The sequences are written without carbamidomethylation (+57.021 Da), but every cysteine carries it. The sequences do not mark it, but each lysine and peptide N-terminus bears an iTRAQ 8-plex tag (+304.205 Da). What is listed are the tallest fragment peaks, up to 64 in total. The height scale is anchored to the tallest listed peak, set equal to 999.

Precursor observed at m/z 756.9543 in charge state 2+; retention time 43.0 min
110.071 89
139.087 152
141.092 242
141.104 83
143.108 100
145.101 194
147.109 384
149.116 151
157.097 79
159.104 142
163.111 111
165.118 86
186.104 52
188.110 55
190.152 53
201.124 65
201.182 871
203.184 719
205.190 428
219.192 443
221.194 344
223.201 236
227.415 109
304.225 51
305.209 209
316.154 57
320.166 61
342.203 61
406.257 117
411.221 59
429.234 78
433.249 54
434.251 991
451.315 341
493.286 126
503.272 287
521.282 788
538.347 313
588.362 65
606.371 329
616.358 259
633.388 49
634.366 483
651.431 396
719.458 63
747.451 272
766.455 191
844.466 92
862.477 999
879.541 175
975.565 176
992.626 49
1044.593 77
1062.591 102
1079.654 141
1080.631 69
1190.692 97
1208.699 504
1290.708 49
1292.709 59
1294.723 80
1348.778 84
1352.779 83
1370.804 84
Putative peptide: ESILDLSK
How sure: 65%
Other possibilities: ESLLDLSK [30%]
Mass alone cannot separate the I and L versions.
Fragment assignments, taking the likeliest candidate:
ion	m/z
b5	862.48
b1	434.25
b2	521.28
b3	634.37
y3	651.43
y1	451.32
a3	606.37
y2	538.35
b2-H2O	503.27
b4	747.45
b3-H2O	616.36
intact tag	305.21
y4	766.46
b6	975.57
y5	879.54
y7	1079.65
a2	493.29
a1	406.26
b7	1062.59
b5-H2O	844.47
internal-SILD	429.23
internal-SI	201.12
a4	719.46
internal-ILD	342.20
y6	992.63

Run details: The origin of the sample is Capra hircus. The sample: strain: Anhui white goat; material: ovary; itraq mix: prepubertal and pubertal ovaries. Digestion protease: trypsin. Source instrument: Q Exactive HF.